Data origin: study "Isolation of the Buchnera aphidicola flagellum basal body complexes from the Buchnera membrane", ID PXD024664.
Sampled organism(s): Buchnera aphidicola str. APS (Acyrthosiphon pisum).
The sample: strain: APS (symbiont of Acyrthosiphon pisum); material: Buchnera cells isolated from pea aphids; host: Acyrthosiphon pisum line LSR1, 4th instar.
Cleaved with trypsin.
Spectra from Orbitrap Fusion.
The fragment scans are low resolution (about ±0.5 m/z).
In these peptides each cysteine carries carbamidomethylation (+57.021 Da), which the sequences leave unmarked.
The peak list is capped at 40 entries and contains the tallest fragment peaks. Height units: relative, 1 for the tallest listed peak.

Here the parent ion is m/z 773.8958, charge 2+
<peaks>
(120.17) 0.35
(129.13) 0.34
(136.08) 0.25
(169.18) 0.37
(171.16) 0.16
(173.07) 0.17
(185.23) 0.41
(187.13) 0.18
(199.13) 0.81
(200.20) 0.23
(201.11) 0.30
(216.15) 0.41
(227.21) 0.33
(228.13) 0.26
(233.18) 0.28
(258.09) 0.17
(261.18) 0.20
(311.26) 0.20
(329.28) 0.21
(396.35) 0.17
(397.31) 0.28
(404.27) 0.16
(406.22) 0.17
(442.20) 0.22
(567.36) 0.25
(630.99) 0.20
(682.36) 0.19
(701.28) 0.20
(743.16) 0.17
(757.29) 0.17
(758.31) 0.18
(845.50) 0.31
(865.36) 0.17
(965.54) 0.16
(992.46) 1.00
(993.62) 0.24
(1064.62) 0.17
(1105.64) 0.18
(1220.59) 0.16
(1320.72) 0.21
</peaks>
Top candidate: LLTNIFYDYEQK
Reliability: 99%
Alternative assignments: -
PTMs: none | Molecular formula: C73H107N15O22 | Calculated monoisotopic mass: 1545.7715 Da | Error: +3.6 ppm | Share of listed intensity explained: 49% | Bonds covered: 7 of 11 | Source protein: Alanine--tRNA ligase (alaS, P57483)
Identified fragments: {"120.17": "imm. F", "129.13": "y(1)-H2O", "136.08": "imm. Y", "199.13": "a(2)", "227.21": "b(2)", "258.09": "y(2)-NH3", "311.26": "b(3)-NH3", "404.27": "y(3)", "442.20": "b(4)", "567.36": "y(4)", "682.36": "y(5)", "845.50": "y(6)", "992.46": "y(7)", "993.62": "y(7) isotope", "1105.64": "y(8)", "1320.72": "y(10)"}